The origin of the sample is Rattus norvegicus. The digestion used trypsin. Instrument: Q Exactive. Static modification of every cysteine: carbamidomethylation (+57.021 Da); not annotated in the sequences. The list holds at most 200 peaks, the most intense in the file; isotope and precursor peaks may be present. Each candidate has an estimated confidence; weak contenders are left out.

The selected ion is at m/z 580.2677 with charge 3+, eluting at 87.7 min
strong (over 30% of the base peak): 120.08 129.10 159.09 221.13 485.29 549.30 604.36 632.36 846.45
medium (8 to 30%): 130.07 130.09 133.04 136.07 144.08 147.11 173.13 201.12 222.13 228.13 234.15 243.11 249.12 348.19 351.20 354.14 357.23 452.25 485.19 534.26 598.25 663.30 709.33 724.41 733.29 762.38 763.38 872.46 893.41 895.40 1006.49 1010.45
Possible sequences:
1. TFTDHMLMVEWNSK (0.99)
Chemical formula: C77H115N19O23S2
Calculated mass: 1737.7855 Da
Mass error: -2.4 ppm
Bond coverage: 9 of 13
Protein match: Branched-chain-amino-acid aminotransferase, mitochondrial (Bcat2, O35854)
Organism: Rattus norvegicus
Observed mass: 1737.781 Da
Order not shown by the fragments: T1-F2, T3-M6
Matched peaks:
y(1): 147.11
y(2): 234.15
y(3): 348.19
y(4): 534.26
y(5): 663.30
y(6): 762.38
y(7): 893.41
y(8): 1006.49
b(2): 249.12
b(6): 733.29
y(1)-H2O: 129.10
y(1)-NH3: 130.09
a(2): 221.13
TDH internal: 354.14
Imm-F: 120.08
Imm-W: 159.09
a(2) iso1: 222.13
Likely also present: RSIQFVDWCPTGFK, 3+, precursor 580.96. Ions: b(3) 357.23, y(4) 452.25, b(4) 485.29, y(5) 549.30, y(6) 709.33